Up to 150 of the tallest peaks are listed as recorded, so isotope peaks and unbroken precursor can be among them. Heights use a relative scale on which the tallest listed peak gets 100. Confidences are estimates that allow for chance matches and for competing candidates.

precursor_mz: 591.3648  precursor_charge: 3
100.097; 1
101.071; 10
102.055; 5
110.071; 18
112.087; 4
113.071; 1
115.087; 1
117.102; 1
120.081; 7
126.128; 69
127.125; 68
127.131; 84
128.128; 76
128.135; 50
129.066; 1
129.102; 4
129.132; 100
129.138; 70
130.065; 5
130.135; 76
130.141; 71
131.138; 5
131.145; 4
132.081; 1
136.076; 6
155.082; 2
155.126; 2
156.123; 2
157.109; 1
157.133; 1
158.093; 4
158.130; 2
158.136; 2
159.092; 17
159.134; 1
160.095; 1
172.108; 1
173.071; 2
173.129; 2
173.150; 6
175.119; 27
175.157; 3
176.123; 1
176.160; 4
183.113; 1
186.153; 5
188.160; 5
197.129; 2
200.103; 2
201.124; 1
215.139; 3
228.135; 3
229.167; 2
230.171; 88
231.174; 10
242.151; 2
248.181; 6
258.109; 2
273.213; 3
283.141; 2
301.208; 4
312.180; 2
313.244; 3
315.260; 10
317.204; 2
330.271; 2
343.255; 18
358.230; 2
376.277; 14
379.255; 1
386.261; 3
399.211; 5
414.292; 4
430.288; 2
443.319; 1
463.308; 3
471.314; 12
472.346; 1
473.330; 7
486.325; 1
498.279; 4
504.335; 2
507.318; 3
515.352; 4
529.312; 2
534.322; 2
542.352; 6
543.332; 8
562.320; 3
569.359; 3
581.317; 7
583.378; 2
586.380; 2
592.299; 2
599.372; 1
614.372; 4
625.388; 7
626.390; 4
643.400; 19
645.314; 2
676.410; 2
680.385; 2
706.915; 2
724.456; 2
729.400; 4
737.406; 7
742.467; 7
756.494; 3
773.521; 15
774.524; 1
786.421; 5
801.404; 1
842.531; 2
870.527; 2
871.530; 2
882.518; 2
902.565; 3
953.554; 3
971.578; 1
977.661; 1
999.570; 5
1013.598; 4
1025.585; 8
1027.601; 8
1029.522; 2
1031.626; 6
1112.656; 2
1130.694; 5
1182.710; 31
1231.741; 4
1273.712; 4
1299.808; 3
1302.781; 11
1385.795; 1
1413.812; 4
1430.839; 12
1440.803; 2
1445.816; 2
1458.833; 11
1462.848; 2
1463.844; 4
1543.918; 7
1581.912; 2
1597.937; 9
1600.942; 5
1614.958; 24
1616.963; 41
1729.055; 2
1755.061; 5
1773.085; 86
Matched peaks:
reporter ion: 129.132
cleaved tag: 230.171
reporter ion: 127.131
reporter ion: 128.128
reporter ion: 130.135
reporter ion: 130.141
reporter ion: 129.138
reporter ion: 126.128
reporter ion: 127.125
reporter ion: 128.135
y1: 175.119
b4: 643.400
b1: 343.255
y4: 773.521
b2: 471.314
a1: 315.260
cleaved tag iso1: 231.174
immonium Q: 101.071
b5: 742.467
b4-H2O: 625.388
b3: 542.352
reporter ion: 131.138
b7: 999.570
immonium E: 102.055
b4-H2O iso1: 626.390
y2-NH3: 515.352
reporter ion: 131.145
y6-NH3: 1013.598
immonium R-NH3: 112.087
y1-NH3: 158.093
y5: 902.565
y4-NH3: 756.494
b6 iso1: 871.530
b6: 870.527
b8: 1112.656
y10-NH3++: 706.915
b5-H2O: 724.456
a6: 842.531
y1-H2O: 157.109
a2: 443.319
a7: 971.578
y4 iso1: 774.524
y1 iso1: 176.123
Match: [TMT6plex]-LQATVQELQK[TMT6plex]R, confident, 99%
Mods: a TMT 6/10/11-plex tag on the N-terminus and a TMT 6/10/11-plex tag on K10
Cleavages seen: 9 of 10
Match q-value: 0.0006
From protein: Coronin-1A (CORO1A, P31146)
Protein positions: 440-450
Observed mass: 1771.073 Da

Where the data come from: The sample analysed here came from Homo sapiens. The sample: strain: iPSC line with NKX2-1 GFP and SFTPC tdTomato reporters; material: iPSC-derived alveolar epithelial type 2 cells; genotype: doxycycline-inducible KRAS G12D in AAVS1; extract: whole proteome; tmt mix: doxycycline vs vehicle. The protease used was trypsin. Source instrument: Q Exactive HF-X. Fragment m/z values are singly charged equivalents where a charge could be assigned, and as recorded otherwise.